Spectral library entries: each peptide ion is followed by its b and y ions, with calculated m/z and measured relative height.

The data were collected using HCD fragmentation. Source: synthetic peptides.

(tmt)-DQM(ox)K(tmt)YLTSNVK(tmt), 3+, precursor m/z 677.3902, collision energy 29
345.197; 768 [b1]
376.276; 845 [y1]
473.256; 154 [b2]
475.344; 307 [y2]
489.278; 230 [b4 2+]
570.810; 538 [b5 2+]
589.387; 307 [y3]
627.352; 999 [b6 2+]
676.419; 999 [y4]
705.940; 230 [y8 2+]
721.392; 154 [b8 2+]
777.467; 922 [y5]
779.457; 230 [y9 2+]
827.947; 307 [b10 2+]
843.487; 307 [y10 2+]
890.551; 230 [y6]
1053.614; 77 [y7]

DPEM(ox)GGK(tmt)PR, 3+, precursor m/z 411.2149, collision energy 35
175.119; 295 [y1]
213.087; 192 [b2]
272.172; 141 [y2]
315.218; 64 [y3 2+]
342.130; 77 [b3]
343.729; 128 [y4 2+]
372.240; 999 [y5 2+]
445.758; 653 [y6 2+]
510.279; 679 [y7 2+]
529.263; 26 [b8 2+]
558.805; 77 [y8 2+]

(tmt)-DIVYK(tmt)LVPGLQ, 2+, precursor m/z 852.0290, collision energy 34
147.076; 30 [y1]
260.160; 20 [y2]
345.197; 190 [b1]
414.235; 220 [y4]
458.281; 110 [b2]
513.303; 20 [y5]
539.339; 400 [b5 2+]
557.350; 120 [b3]
595.881; 839 [b6 2+]
645.415; 999 [b7 2+]
693.942; 20 [b8 2+]
720.413; 60 [b4]
722.452; 120 [b9 2+]
778.994; 70 [b10 2+]
1077.671; 80 [b5]
1146.708; 20 [y8]
1190.755; 80 [b6]
1245.777; 10 [y9]
1289.823; 80 [b7]

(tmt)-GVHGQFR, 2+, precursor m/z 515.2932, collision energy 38
175.119; 989 [y1]
287.192; 370 [b1]
290.674; 330 [b4 2+]
322.187; 90 [y2]
322.667; 80 [y5 2+]
354.703; 999 [b5 2+]
372.201; 60 [y6 2+]
386.260; 649 [b2]
428.237; 140 [b6 2+]
507.267; 440 [y4]
523.319; 609 [b3]
580.340; 480 [b4]
644.326; 430 [y5]
708.399; 450 [b5]
743.395; 120 [y6]

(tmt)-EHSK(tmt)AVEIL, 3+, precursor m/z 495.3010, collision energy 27
132.102; 87 [y1]
245.186; 116 [y2]
374.229; 14 [y3]
470.784; 58 [b4 2+]
494.816; 14 [y7 2+]
496.272; 14 [b2]
506.303; 116 [b5 2+]
555.837; 246 [b6 2+]
620.359; 999 [b7 2+]
676.901; 188 [b8 2+]

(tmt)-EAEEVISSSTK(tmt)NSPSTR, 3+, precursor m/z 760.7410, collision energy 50
175.119; 380 [y1]
276.167; 60 [y2]
359.213; 559 [b1]
363.199; 20 [y3]
430.250; 350 [b2]
460.251; 210 [y4]
547.283; 100 [y5]
559.292; 689 [b3]
661.326; 150 [y6]
688.335; 999 [b4]
787.404; 340 [b5]
861.465; 10 [y14 2+]
900.488; 70 [b6]
987.520; 30 [b7]
1018.584; 20 [y7]
1293.696; 20 [y10]
1380.728; 20 [y11]
1493.812; 10 [y12]

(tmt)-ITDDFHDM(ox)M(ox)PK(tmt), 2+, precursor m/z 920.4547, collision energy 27
343.254; 400 [b1]
376.276; 60 [y1]
444.302; 90 [b2]
473.328; 769 [y2]
559.329; 879 [b3]
620.364; 90 [y3]
674.356; 999 [b4]
684.294; 80 [b9 2+]
749.331; 140 [y10 2+]
767.399; 559 [y4]
821.424; 260 [b5]
882.426; 150 [y5]
958.483; 200 [b6]
1019.485; 100 [y6]
1073.510; 799 [b7]
1166.554; 260 [y7]
1220.546; 80 [b8]
1281.581; 180 [y8]
1367.581; 150 [b9]
1396.607; 60 [y9]
1497.655; 80 [y10]

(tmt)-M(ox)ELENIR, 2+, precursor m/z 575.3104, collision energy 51
175.119; 999 [y1]
266.148; 20 [y4 2+]
288.203; 170 [y2]
377.206; 30 [b1]
402.246; 280 [y3]
506.248; 120 [b2]
531.289; 80 [y4]
619.332; 20 [b3]
644.373; 180 [y5]
773.415; 120 [y6]

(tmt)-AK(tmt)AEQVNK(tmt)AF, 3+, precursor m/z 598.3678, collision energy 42
166.086; 170 [y1]
237.123; 40 [y2]
301.207; 270 [b1]
329.736; 180 [b2 2+]
365.255; 130 [b3 2+]
429.776; 849 [b4 2+]
493.805; 999 [b5 2+]
543.340; 490 [b6 2+]
594.381; 320 [y3]
600.361; 529 [b7 2+]
658.465; 140 [b2]
708.424; 669 [y4]
729.502; 90 [b3]
746.948; 110 [y9 2+]
807.493; 320 [y5]
858.545; 300 [b4]
935.551; 140 [y6]
986.604; 330 [b5]
1064.594; 110 [y7]
1085.672; 110 [b6]
1135.631; 180 [y8]
1199.715; 230 [b7]

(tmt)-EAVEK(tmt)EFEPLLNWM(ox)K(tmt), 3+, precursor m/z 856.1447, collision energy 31
359.213; 54 [b1]
376.276; 135 [y1]
508.313; 54 [b5 2+]
523.311; 54 [y2]
529.318; 27 [b3]
572.834; 189 [b6 2+]
573.831; 135 [y7 2+]
646.369; 189 [b7 2+]
658.361; 81 [b4]
709.390; 81 [y3]
710.890; 999 [b8 2+]
759.416; 216 [b9 2+]
815.958; 378 [b10 2+]
872.500; 432 [b11 2+]
929.522; 243 [b12 2+]
936.517; 54 [y5]
955.036; 54 [y11 2+]
1019.558; 54 [y12 2+]
1022.561; 108 [b13 2+]
1096.079; 27 [b14 2+]
1104.611; 54 [y14 2+]
1146.654; 243 [y7]
1420.772; 81 [b8]